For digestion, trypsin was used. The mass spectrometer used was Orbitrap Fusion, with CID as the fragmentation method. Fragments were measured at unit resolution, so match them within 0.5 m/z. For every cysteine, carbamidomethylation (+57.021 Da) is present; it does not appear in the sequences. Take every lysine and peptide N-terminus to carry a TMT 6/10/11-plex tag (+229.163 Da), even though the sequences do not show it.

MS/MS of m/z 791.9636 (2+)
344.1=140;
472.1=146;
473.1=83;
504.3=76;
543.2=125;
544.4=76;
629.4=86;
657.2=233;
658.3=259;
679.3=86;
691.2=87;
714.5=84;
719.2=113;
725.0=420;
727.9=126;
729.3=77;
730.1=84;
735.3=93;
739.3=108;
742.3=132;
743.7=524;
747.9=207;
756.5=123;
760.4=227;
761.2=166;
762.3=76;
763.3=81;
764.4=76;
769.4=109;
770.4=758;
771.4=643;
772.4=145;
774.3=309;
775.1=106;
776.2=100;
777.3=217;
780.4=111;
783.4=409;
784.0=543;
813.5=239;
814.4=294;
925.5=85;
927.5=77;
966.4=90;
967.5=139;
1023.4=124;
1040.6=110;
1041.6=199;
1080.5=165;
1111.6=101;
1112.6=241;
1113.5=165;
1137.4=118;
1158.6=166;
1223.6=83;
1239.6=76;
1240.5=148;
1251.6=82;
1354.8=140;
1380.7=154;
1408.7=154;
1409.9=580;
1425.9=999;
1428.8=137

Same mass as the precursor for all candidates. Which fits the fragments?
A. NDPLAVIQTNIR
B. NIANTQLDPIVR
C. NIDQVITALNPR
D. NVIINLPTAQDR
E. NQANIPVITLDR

Answer: E
Tally of matched b and y ions: 4 for A, 4 for B, 4 for C, 4 for D and 12 for E.

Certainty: 99%
Peak identities: y4 (504.3), y7 (813.5), y9 (1040.6), y10 (1111.6), y11 (1239.6), b1 (344.1), b2 (472.1), b3 (543.2), b4 (657.2), b5 (770.4), b7 (966.4), b11 (1408.7), a4 (629.4), a5 (742.3), precursor-H2O++ (783.4)